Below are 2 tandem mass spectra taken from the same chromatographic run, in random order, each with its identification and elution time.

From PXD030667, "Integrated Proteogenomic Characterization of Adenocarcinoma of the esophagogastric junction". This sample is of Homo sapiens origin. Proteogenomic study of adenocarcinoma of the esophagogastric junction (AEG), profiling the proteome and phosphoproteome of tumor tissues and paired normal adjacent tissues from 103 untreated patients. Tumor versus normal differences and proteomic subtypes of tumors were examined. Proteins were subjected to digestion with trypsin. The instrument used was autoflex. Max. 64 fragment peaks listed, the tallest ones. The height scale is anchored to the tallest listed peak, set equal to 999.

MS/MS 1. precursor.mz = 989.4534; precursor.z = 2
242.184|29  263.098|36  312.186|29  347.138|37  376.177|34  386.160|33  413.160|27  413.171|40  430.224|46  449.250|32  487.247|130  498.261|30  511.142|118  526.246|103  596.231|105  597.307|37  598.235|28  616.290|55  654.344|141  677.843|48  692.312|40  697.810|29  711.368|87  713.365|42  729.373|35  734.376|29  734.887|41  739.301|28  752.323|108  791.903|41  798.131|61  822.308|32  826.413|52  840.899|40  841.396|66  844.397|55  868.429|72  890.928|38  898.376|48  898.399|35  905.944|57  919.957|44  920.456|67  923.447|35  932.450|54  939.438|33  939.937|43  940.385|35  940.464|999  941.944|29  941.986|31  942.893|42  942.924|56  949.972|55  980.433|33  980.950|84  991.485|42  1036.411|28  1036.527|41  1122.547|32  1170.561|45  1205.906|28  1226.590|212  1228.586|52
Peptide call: VES[+79.9663]DLKGPEVDIEGPEGK
Est. probability: 99%
Competing matches: nothing close
Fragment assignments: parent-H3PO4(2+) (940.464), y12 (1226.590), b6-H3PO4 (654.344), y5 (487.247), b4 (511.142), b6 (752.323), b5-H3PO4 (526.246), b7-H3PO4 (711.368), parent-NH3(2+) (980.950), y8 (844.397), y6 (616.290), y16-H3PO4(2+) (826.413), y13(2+) (677.843), y4 (430.224), y17(2+) (939.937), b10-H3PO4 (1036.527), y15(2+) (791.903), b4-H3PO4 (413.171), y17-H3PO4(2+) (890.928), y7 (729.373), parent-H2O(2+) (980.433), y14(2+) (734.376), int(LK) (242.184)
tR = 39.1 min

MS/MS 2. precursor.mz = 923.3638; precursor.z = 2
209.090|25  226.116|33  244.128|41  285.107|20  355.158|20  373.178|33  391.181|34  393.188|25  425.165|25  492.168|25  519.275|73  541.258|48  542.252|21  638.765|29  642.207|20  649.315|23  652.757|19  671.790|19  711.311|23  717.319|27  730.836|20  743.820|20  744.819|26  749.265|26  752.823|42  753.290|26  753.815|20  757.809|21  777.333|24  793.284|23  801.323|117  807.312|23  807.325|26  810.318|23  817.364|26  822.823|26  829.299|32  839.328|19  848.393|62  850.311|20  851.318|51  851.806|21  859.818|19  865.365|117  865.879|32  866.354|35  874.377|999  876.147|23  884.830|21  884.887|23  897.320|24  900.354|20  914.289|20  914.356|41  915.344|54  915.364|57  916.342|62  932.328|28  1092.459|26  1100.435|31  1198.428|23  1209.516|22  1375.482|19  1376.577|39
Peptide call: DKEVS[+79.9663]DDEAEEKEDK
Est. probability: 99%
Competing matches: nothing close
Fragment assignments: parent-H3PO4(2+) (874.377), b14-H3PO4(2+) (801.323), y4 (519.275), y7 (848.393), b5-H3PO4 (541.258), y13-H3PO4(2+) (752.823), parent-H2O(2+) (914.356), b2 (244.128), y3 (391.181), b2-H2O (226.116), b10-H3PO4 (1100.435), y11-H3PO4(2+) (638.765), y9 (1092.459), y13-NH3(2+) (793.284), b10 (1198.428), b3-H2O (355.158), b13-H3PO4(2+) (743.820), b14(2+) (850.311), b8-H3PO4 (900.354)
tR = 10.1 min